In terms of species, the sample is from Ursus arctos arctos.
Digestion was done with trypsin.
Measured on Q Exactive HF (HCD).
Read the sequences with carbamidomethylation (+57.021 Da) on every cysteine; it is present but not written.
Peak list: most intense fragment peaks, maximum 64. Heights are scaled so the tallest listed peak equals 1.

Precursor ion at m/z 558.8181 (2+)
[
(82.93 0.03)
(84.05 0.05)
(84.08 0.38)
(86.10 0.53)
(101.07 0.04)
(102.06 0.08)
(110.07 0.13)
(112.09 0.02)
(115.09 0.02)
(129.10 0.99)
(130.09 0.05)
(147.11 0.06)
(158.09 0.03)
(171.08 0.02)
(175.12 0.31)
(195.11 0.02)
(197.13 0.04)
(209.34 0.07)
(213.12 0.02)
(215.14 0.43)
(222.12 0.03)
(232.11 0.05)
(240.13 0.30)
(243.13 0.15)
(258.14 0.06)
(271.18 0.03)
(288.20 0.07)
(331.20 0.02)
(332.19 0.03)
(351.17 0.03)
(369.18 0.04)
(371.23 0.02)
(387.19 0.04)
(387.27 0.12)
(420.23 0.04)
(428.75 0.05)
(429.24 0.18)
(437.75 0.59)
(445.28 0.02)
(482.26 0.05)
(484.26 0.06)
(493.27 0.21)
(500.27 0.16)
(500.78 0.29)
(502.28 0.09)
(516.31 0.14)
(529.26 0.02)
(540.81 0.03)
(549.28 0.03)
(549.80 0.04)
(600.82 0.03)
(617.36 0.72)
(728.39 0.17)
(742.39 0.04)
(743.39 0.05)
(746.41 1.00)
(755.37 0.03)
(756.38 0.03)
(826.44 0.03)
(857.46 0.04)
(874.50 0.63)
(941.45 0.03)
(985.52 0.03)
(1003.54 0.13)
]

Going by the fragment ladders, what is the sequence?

Taking the precursor at m/z 558.8181 with its charge of 2+, we get a neutral mass of 1115.622 Da.

Series: y; read from: C-terminus; start: water plus a proton (19.018):
y1 175.12: +156.10 = R
y2 288.20: +113.08 = L/I
y3 387.27: +99.07 = V
y4 516.31: +129.04 = E
y5 617.36: +101.05 = T
y6 746.41: +129.05 = E
y7 874.50: +128.09 = K
y8 1003.54: +129.04 = E
MH+ exceeds the last y ion by 113.09, corresponding to L/I

b-ion series, N-terminus onward, starting at 1.007 (a proton):
b2 243.13: +242.12 = a mass that would fit E + L/I, or K + N
b3 371.23: +128.10 = K
b4 500.27: +129.04 = E

The peptide comes out as LEKETEVLR, calculated mass 1115.619 Da. The masses do not tell L from I, so that choice is not read from the ladders.

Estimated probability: 99%
Peaks accounted for: 84.05 immonium E-H2O, 84.08 immonium K-NH3, 86.10 immonium L/I, 102.06 immonium E, 112.09 immonium R-NH3, 158.09 y1-NH3, 175.12 y1, 215.14 a2, 240.13 int. EK-H2O, 243.13 b2, 258.14 int. EK, 271.18 y2-NH3, 288.20 y2, 369.18 int. EKE-H2O, 371.23 b3, 387.19 int. EKE, 387.27 y3, 428.75 y7-H2O(2+), 429.24 y7-NH3(2+), 437.75 y7(2+), 482.26 b4-H2O, 493.27 y8-H2O(2+), 500.27 b4, 502.28 y8(2+), 516.31 y4, 617.36 y5, 728.39 y6-H2O, 746.41 y6, 874.50 y7, 1003.54 y8